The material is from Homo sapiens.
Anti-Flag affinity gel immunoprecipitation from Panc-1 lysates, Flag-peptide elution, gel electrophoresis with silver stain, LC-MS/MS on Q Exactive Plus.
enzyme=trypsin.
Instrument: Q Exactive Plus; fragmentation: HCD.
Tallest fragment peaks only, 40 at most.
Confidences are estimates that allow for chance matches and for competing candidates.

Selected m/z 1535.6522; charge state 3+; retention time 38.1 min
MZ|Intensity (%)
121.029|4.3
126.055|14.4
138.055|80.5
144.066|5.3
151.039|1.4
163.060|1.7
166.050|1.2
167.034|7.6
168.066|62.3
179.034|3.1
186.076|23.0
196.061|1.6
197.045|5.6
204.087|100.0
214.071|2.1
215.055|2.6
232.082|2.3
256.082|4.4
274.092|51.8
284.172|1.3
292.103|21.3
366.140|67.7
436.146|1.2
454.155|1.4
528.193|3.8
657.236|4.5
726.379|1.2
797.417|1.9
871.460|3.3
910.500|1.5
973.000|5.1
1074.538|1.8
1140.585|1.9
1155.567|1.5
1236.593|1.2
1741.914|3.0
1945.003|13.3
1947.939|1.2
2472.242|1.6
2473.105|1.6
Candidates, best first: {"GLGFN(HexNAc5Hex6NeuAc3)LTELAEAEIHK picked at isotope +2": "90%"}
Modified residues: an N-glycan of composition HexNAc5Hex6NeuAc3 on N5
Elemental formula: C187H300N28O104
Monoisotopic mass: 4601.9047 Da
Cleavages seen: 5 of 15
Source protein: Alpha-1-antiproteinase (SERPINA1, P34955)
Location: 101-116
Order not fixed by the main ion series: G1-L6, T7-E8, E11-I14, H15-K16
Explained peaks: HexNAc oxonium (204.087), HexNAc fragment oxonium (138.055), HexHexNAc oxonium (366.140), HexNAc-2H2O oxonium (168.066), NeuAc-H2O oxonium (274.092), HexNAc-H2O oxonium (186.076), NeuAc oxonium (292.103), Y1 (1945.003), HexNAc fragment oxonium (144.066), Y1 2+ (973.000), HexHexNAcNeuAc oxonium (657.236), Hex2HexNAc oxonium (528.193), Y0 2+ (871.460), Y0 (1741.914), y7 (797.417), y10 (1140.585), Y2 2+ (1074.538), y8 (910.500), Y3 2+ (1155.567), y2 (284.172), y6 (726.379), Y4 2+ (1236.593)